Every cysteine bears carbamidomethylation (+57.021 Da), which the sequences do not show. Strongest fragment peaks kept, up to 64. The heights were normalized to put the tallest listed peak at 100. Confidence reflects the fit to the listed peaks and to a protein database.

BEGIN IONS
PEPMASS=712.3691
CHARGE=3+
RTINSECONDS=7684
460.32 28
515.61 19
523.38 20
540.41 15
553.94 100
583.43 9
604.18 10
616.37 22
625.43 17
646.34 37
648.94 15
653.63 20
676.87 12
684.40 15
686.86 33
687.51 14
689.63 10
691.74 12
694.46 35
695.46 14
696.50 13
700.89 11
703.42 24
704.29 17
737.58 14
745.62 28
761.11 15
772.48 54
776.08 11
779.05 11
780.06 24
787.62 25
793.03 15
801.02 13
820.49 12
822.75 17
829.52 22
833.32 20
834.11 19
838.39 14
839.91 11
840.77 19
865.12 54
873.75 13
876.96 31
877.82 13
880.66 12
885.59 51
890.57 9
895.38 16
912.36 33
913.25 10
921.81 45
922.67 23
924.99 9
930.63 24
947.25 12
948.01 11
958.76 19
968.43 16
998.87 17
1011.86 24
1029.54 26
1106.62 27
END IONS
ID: EITEAVTEGVPTYVSVFAGR[Label:13C(6)15N(4)]
Estimated probability: 0.80
Peak identities: {"460.32": "y4", "646.34": "y6", "1106.62": "y10", "553.94": "y10++", "947.25": "y18++", "1029.54": "b10", "838.39": "b16++", "912.36": "b17++", "890.57": "y8-H2O", "686.86": "b13-H2O++"}

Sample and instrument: Sample from Staphylococcus aureus subsp. aureus str. Newman. Enzyme used for proteolysis: trypsin. These are CID spectra. MS2 resolution: low (0.5 m/z tolerance).